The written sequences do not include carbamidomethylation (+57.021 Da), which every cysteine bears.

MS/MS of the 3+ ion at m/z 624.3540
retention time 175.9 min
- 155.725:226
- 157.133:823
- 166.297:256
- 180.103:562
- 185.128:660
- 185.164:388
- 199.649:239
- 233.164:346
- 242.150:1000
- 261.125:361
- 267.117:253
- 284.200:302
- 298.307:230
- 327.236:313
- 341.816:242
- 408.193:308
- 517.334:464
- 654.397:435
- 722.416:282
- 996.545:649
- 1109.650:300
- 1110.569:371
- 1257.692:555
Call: IAGLLM(+15.99)FINDIHSLGLK
Confidence in the match: 90%
Not ruled out: none in contention
Formula: C86H143N21O23S
Matched intensity: 49%
Protein: ABC-type transporter, periplasmic component (Rmet_3518, Q1LHI6)
Taxon: Cupriavidus metallidurans
Residues the ladder does not order: I1-A2, L4-I8, N9-I11, S13-K17
Fragment assignments: a2 157.133, b2 185.128, b3 242.150, int LM(+15.99) 261.125, int LM(+15.99)F 408.193, y5 517.334, y6 654.397, y9 996.545

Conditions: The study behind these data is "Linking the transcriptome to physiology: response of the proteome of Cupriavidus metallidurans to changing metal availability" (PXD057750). Taxon: Cupriavidus metallidurans CH34. Sample conditions: medium: Tris-buffered mineral salt medium with sodium gluconate. Protease: trypsin. Note that the data were acquired on Orbitrap Exploris 480 with HCD fragmentation.